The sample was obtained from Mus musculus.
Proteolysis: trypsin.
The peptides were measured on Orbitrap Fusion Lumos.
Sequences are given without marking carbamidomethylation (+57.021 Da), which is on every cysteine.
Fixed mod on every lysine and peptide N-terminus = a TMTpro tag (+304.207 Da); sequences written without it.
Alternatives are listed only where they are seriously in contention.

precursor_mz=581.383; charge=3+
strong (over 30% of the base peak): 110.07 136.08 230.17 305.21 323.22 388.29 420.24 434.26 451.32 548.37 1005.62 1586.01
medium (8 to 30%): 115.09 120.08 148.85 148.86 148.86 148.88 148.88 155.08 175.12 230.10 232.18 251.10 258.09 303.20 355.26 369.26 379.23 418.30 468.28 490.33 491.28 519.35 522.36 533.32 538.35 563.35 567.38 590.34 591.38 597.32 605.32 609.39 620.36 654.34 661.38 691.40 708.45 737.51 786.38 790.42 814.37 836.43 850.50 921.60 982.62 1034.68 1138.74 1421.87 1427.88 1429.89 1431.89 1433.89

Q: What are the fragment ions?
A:
451.32	y1
305.21	tag ion
1005.62	y7
609.39	y3
538.35	y2
1034.68	b4
369.26	b1^2+
921.60	b3
737.51	b1
708.45	y4
567.38	b5^2+
591.38	y3-H2O

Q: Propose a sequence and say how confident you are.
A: {"KPSLVASK": "99%"}